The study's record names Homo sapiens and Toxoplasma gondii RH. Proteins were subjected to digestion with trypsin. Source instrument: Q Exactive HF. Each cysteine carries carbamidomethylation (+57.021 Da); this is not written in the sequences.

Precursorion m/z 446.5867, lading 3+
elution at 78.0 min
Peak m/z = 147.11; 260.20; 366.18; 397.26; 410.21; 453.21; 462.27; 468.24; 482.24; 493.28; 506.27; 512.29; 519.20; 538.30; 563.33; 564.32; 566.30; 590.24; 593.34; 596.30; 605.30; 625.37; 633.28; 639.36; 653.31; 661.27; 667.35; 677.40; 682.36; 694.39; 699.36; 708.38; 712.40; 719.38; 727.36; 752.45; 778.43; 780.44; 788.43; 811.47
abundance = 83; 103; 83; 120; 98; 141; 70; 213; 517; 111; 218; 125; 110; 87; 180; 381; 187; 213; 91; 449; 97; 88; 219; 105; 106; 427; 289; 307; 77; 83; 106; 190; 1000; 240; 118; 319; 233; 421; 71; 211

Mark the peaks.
[(147.11, "y1+"), (260.20, "y2+"), (397.26, "y3+"), (625.37, "y5+"), (712.40, "y6+"), (811.47, "y7+"), (694.39, "y6-H2O+"), (366.18, "internal IDH"), (453.21, "internal SIDH")]

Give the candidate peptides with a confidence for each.
1. VQGELVSIDHLK [firm, 99%]